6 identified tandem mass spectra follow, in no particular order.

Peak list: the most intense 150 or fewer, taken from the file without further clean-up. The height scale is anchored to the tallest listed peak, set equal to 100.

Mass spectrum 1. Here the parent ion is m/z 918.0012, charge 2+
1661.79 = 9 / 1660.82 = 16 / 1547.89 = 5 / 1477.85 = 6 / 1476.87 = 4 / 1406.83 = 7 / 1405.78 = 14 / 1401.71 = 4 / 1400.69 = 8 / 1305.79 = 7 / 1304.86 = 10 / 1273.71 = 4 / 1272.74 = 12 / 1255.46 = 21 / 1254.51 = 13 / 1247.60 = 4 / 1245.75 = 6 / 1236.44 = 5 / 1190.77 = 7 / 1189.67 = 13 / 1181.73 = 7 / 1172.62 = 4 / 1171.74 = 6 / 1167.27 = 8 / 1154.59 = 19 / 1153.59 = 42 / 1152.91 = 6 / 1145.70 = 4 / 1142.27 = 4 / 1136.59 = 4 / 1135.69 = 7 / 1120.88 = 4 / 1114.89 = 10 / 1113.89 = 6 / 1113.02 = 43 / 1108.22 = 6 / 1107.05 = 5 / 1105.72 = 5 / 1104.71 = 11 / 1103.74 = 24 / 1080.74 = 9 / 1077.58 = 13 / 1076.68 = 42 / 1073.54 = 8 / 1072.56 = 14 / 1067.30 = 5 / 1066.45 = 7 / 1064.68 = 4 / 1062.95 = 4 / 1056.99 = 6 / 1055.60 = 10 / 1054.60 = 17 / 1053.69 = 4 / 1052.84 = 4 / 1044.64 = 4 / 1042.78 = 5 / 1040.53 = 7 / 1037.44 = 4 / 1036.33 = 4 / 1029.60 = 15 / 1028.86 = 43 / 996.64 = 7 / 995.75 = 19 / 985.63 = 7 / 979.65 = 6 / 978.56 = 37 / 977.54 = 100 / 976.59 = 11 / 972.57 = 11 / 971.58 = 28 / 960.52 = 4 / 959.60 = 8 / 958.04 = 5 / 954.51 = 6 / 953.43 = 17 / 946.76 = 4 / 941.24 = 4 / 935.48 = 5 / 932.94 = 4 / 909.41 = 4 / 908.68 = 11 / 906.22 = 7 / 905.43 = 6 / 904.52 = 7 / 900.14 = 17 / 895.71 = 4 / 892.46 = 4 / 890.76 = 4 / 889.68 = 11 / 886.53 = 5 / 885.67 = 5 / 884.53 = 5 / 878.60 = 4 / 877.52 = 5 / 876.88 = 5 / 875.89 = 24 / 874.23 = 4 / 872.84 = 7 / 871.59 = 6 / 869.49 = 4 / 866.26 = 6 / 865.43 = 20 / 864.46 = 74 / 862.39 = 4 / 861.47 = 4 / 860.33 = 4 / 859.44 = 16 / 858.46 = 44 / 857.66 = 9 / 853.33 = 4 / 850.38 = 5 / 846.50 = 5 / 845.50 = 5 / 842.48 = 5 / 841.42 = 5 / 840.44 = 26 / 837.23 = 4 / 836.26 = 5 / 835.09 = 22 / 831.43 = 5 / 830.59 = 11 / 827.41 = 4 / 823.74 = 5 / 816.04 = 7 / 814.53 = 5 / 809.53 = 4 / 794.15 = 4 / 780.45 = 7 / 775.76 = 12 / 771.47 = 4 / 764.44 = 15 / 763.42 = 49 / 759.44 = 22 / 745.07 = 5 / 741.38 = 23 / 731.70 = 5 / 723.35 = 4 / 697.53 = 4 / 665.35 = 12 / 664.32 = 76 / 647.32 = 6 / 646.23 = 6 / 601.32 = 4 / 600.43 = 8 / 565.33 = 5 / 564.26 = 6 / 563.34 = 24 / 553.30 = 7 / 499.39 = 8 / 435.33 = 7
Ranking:
1. TGVTATDLVLTVTQM[Oxidation]LR, secure
Annotation: {"435.33": "y3+", "563.34": "y4+", "564.26": "y4+ 13C", "646.23": "b7+", "647.32": "y5-NH3+", "664.32": "y5+", "665.35": "y5+ 13C", "741.38": "b8-H2O+", "759.44": "b8+", "763.42": "y6+", "764.44": "y6+ 13C", "840.44": "b9-H2O+", "841.42": "b9-H2O+ 13C", "846.50": "y7-H2O+", "858.46": "b9+", "859.44": "b9+ 13C", "864.46": "y7+", "865.43": "y7+ 13C", "971.58": "b10+", "972.57": "b10+ 13C", "977.54": "y8+", "978.56": "y8+ 13C", "1044.64": "a11+", "1054.60": "b11-H2O+", "1055.60": "b11-H2O+ 13C", "1072.56": "b11+", "1073.54": "b11+ 13C", "1076.68": "y9+", "1077.58": "y9+ 13C", "1153.59": "b12-H2O+", "1154.59": "b12-H2O+ 13C", "1189.67": "y10+", "1190.77": "y10+ 13C", "1272.74": "b13+", "1273.71": "b13+ 13C", "1304.86": "y11+", "1305.79": "y11+ 13C", "1400.69": "b14+", "1401.71": "b14+ 13C", "1405.78": "y12+", "1406.83": "y12+ 13C", "1476.87": "y13+", "1547.89": "b15+", "1660.82": "b16+", "1661.79": "b16+ 13C"}

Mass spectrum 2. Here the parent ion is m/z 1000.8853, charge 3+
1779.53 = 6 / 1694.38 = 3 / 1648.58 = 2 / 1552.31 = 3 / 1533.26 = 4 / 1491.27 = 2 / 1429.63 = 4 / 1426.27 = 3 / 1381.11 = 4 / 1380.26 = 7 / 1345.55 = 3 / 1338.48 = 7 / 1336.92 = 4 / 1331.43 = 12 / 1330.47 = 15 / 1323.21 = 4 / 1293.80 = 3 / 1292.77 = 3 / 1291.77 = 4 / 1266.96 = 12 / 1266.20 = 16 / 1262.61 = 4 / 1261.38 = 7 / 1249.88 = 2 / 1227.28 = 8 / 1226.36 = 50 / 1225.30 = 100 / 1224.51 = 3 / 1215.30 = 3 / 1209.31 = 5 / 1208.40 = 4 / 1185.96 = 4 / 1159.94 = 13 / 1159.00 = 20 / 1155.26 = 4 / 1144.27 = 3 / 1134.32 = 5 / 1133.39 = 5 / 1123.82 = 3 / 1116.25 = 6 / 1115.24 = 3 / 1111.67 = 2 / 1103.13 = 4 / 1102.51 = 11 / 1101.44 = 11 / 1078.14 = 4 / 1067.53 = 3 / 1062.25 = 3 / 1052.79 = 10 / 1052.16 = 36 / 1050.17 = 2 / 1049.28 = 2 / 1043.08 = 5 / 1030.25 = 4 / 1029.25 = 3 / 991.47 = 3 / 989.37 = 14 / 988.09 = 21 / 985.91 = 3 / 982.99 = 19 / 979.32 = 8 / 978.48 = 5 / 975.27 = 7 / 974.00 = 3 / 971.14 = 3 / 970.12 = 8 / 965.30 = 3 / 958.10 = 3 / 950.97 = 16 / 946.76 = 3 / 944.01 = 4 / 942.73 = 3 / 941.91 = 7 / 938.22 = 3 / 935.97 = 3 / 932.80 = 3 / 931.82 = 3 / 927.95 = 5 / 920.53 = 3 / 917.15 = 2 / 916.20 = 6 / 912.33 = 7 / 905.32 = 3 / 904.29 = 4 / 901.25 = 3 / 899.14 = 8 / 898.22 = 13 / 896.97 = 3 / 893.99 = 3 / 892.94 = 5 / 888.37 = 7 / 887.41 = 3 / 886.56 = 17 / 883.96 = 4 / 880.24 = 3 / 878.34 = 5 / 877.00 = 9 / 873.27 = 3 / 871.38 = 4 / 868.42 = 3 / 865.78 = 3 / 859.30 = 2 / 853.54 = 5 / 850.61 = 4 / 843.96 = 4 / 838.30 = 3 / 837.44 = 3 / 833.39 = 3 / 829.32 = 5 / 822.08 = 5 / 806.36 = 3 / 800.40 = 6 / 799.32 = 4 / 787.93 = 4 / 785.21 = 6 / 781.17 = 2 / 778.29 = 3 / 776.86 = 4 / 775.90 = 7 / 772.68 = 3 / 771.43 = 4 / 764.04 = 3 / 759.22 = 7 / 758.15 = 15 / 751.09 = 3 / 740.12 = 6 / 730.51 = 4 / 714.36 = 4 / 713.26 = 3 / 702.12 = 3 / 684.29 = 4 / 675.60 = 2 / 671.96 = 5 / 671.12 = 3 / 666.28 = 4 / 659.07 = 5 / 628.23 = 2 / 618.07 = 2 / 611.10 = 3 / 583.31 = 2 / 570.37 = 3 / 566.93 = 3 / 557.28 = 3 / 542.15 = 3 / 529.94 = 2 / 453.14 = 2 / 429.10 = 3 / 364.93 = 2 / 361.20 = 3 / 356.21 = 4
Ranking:
1. GLAVEDVDVPVVGGHAGITILPLFSQATPK, probable
Annotation: {"684.29": "b7+", "758.15": "b16++", "799.32": "b8+", "898.22": "b9+", "899.14": "b9+ 13C", "950.97": "b20++", "988.09": "y9+", "1052.16": "y21++", "1101.44": "y10+", "1159.00": "y23++", "1266.20": "y25++", "1330.47": "y26++"}

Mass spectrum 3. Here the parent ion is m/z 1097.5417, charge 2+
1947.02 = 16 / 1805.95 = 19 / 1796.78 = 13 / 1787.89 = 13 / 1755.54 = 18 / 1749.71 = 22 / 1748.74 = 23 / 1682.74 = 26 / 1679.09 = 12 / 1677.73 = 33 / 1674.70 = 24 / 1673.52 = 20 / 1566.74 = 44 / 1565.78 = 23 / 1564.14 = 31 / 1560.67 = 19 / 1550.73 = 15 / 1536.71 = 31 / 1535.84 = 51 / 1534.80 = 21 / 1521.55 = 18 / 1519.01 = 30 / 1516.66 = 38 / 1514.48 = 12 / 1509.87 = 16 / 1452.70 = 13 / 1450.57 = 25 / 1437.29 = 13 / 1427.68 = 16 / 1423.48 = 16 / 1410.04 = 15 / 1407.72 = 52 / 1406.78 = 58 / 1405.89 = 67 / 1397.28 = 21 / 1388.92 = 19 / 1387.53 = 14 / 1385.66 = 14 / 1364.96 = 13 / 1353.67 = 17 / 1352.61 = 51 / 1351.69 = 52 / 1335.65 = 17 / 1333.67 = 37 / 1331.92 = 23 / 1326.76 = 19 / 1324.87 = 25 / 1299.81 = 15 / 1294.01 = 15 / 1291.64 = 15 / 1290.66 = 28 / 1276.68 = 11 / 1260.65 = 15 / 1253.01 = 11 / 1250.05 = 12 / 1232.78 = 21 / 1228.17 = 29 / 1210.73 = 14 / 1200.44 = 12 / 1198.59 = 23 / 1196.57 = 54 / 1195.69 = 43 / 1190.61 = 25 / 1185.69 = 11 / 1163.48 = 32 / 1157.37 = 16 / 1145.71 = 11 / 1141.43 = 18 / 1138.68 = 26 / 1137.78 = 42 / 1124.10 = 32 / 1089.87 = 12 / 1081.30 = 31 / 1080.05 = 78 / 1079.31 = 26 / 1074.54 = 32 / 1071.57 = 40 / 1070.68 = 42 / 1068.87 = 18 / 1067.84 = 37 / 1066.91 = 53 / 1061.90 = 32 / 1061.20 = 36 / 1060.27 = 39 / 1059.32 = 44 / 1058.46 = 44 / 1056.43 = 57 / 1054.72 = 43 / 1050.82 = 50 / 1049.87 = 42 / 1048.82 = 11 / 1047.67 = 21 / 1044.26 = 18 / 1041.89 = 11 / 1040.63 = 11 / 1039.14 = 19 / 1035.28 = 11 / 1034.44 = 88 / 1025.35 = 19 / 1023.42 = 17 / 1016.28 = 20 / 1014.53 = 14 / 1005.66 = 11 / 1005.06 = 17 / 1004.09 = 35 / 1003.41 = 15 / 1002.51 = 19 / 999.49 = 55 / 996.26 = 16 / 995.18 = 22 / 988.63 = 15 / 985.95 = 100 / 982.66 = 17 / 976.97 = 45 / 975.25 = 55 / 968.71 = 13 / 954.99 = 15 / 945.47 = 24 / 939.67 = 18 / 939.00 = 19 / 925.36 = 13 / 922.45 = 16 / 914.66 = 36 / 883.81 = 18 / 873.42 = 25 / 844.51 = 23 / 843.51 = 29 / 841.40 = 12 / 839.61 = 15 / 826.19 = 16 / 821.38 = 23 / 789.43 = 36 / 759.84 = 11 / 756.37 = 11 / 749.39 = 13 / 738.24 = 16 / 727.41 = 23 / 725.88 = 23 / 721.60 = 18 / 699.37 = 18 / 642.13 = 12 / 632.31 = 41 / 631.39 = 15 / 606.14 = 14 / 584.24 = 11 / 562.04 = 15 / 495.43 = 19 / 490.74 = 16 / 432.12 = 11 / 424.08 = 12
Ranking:
1. TSGPGLFEPIHGSAPDIAGQDK, probable
Annotation: {"495.43": "b6-H2O+", "631.39": "y6+", "789.43": "b8+", "843.51": "y8+", "914.66": "y9+", "975.25": "y19++", "999.49": "b10+", "1058.46": "y11+", "1195.69": "y12+", "1333.67": "b14-H2O+", "1351.69": "b14+", "1352.61": "b14+ 13C", "1405.89": "y14+", "1406.78": "y14+ 13C", "1534.80": "y15+"}

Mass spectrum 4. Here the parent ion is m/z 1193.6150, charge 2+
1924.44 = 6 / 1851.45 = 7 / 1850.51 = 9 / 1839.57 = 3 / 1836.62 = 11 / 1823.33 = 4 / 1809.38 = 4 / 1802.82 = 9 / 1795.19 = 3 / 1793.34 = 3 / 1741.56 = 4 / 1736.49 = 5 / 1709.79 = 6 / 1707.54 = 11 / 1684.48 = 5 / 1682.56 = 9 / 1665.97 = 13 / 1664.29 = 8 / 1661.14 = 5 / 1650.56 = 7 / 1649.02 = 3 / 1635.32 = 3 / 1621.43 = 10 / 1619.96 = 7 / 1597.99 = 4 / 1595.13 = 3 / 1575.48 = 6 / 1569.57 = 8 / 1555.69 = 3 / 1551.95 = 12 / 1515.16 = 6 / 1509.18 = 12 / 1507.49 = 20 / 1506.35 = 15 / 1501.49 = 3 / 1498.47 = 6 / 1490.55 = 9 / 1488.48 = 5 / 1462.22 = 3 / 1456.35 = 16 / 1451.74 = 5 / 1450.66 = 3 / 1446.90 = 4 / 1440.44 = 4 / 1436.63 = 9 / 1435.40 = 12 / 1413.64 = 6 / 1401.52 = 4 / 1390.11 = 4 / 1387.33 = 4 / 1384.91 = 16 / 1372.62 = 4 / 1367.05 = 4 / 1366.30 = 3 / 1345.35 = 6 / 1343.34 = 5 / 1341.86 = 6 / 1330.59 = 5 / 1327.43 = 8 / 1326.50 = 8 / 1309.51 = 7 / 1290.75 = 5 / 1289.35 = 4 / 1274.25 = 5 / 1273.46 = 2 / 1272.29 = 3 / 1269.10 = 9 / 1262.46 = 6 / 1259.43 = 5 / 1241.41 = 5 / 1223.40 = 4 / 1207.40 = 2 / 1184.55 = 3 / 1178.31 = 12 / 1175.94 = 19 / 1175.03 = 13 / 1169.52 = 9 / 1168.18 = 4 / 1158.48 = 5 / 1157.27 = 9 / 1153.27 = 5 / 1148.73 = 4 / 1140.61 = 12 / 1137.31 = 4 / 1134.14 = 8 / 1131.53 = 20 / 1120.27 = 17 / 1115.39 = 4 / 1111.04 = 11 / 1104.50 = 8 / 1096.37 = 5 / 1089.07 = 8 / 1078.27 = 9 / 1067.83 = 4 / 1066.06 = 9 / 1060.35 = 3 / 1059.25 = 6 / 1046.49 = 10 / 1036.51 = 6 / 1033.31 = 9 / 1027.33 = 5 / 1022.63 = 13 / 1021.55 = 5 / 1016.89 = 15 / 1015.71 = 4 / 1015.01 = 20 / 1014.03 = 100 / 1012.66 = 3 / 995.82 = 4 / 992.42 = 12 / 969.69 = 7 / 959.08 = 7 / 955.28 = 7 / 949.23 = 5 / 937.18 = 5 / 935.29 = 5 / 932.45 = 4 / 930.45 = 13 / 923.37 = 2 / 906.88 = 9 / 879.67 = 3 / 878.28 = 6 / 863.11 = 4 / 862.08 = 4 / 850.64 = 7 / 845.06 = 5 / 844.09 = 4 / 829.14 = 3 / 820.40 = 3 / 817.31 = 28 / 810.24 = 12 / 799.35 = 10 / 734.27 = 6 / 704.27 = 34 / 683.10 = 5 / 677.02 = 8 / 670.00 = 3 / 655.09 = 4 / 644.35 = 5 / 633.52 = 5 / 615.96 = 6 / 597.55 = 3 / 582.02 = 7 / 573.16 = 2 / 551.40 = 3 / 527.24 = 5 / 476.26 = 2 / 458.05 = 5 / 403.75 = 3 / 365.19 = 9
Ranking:
1. LFTSSGSSIAYDNLIIATGASAAR, probable
Annotation: {"458.05": "y5-NH3+", "704.27": "y8+", "799.35": "y9-H2O+", "810.24": "y16++", "817.31": "y9+", "923.37": "a10+", "930.45": "y10+", "1096.37": "b11-H2O+", "1157.27": "y12+", "1326.50": "b13-NH3+", "1327.43": "b13-NH3+ 13C", "1343.34": "b13+", "1435.40": "y14+", "1456.35": "b14+", "1488.48": "y15-H2O+", "1506.35": "y15+", "1569.57": "b15+", "1682.56": "b16+", "1836.62": "b18-H2O+", "1850.51": "y19+", "1851.45": "y19+ 13C"}

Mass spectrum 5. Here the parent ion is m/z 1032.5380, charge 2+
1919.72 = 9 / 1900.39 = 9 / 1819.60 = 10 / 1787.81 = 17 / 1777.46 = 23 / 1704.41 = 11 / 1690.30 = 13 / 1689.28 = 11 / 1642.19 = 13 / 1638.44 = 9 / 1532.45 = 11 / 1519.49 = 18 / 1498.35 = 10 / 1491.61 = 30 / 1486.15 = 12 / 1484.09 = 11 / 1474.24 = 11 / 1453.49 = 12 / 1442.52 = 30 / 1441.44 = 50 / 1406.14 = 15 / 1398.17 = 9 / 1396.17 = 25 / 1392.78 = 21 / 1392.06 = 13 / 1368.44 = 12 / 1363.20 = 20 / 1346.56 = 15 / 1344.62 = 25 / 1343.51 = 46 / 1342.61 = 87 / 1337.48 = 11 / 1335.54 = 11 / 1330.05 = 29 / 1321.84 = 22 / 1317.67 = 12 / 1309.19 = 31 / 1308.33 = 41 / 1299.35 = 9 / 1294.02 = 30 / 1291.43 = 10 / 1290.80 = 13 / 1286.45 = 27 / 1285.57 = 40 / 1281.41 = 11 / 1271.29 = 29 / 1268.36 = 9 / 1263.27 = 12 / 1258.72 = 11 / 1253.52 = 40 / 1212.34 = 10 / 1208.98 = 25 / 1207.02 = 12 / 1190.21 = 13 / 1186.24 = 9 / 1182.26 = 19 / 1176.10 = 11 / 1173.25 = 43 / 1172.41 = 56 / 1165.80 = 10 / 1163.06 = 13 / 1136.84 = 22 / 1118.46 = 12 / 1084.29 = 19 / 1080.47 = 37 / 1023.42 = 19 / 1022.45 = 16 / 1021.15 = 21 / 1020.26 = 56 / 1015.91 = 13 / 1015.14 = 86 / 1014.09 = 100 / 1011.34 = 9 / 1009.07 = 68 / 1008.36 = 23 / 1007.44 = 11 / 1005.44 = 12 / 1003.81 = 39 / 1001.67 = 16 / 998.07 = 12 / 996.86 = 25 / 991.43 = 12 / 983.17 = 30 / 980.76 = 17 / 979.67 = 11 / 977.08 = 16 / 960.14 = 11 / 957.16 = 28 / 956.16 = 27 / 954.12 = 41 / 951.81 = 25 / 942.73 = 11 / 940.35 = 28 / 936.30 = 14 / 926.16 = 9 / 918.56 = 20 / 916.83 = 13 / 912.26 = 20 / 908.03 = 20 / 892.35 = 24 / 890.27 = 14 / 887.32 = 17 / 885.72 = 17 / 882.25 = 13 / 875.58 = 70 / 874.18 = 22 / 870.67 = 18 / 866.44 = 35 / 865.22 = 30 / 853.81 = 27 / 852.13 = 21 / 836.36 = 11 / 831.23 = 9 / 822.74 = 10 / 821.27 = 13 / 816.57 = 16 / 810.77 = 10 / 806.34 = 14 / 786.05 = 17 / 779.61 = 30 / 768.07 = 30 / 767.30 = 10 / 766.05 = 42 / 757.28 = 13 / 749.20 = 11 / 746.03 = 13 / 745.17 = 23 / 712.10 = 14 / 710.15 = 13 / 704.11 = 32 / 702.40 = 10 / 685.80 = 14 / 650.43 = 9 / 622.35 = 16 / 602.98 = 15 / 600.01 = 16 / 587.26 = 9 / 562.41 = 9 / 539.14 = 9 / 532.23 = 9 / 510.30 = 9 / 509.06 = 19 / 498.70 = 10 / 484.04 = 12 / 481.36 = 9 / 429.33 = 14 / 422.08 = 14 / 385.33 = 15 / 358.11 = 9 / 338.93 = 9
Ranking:
1. TSEM[Oxidation]SAVGLFPAALQGIDIK, secure
Annotation: {"704.11": "b7-H2O+", "874.18": "b9-H2O+", "892.35": "b9+", "1023.42": "precursor-H2O++", "1172.41": "y11+", "1173.25": "y11+ 13C", "1285.57": "y12+", "1286.45": "y12+ 13C", "1342.61": "y13+", "1343.51": "y13+ 13C", "1441.44": "y14+", "1442.52": "y14+ 13C", "1519.49": "b15+"}

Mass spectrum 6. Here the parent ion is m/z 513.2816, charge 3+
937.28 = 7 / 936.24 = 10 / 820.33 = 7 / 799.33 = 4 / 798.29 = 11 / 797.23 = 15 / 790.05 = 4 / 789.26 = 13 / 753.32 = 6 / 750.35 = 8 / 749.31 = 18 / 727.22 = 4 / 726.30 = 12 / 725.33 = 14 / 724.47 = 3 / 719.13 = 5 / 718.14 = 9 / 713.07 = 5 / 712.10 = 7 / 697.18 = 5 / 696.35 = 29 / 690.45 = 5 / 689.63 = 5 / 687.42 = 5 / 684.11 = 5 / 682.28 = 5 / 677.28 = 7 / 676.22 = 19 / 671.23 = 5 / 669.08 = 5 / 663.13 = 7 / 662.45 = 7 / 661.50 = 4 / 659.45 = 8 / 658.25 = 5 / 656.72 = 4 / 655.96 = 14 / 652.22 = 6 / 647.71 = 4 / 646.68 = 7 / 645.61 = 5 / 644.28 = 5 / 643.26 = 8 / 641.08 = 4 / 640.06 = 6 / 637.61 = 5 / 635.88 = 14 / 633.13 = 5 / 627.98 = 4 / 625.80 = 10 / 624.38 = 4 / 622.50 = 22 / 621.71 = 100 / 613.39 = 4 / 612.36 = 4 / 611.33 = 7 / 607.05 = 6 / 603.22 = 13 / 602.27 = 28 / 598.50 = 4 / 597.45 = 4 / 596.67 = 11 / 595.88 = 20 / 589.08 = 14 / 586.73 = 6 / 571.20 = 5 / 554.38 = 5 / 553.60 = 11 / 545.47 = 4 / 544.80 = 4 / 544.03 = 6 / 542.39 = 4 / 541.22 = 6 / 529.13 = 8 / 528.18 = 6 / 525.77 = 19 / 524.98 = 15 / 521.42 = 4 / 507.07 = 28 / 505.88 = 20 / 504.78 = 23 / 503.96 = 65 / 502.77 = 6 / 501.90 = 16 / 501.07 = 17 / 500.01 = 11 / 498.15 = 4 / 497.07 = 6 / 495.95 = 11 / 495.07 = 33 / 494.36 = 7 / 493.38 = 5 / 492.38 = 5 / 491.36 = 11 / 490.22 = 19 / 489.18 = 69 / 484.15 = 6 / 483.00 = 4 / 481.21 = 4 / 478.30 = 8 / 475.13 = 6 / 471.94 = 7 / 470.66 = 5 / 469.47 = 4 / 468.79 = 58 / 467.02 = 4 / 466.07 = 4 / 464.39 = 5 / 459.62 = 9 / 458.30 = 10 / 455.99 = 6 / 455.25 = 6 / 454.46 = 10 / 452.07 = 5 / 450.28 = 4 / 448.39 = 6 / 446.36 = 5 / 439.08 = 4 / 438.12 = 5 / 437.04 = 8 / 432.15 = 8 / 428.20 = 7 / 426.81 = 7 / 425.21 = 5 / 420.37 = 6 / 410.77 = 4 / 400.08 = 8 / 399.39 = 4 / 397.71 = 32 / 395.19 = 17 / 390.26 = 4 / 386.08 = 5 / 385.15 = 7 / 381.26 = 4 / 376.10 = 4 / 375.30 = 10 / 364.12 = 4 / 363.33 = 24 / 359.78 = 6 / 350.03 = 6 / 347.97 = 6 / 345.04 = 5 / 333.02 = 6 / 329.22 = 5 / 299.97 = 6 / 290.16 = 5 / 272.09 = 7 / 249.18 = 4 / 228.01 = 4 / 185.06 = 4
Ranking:
1. M[Oxidation]KEIAEAFLGSVVK, secure
Annotation: {"375.30": "y7++", "395.19": "b7++", "432.15": "y4+", "459.62": "b8-H2O++", "468.79": "b8++", "489.18": "y5+", "490.22": "y5+ 13C", "501.07": "b4-NH3+", "553.60": "b10++", "589.08": "b5+", "602.27": "y6+", "603.22": "y6+ 13C", "696.35": "b13++ or y13++", "718.14": "b6+", "719.13": "b6+ 13C", "749.31": "y7+", "750.35": "y7+ 13C", "789.26": "b7+", "936.24": "b8+", "937.28": "b8+ 13C"}

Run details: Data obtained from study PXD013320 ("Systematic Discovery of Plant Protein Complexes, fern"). Origin (species): Ceratopteris richardii. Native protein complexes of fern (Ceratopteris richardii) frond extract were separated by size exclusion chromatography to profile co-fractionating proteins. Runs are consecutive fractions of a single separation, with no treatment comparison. The peptides result from digestion with trypsin. The spectra were recorded on Orbitrap Fusion. The fragment scans are low resolution (about ±0.5 m/z).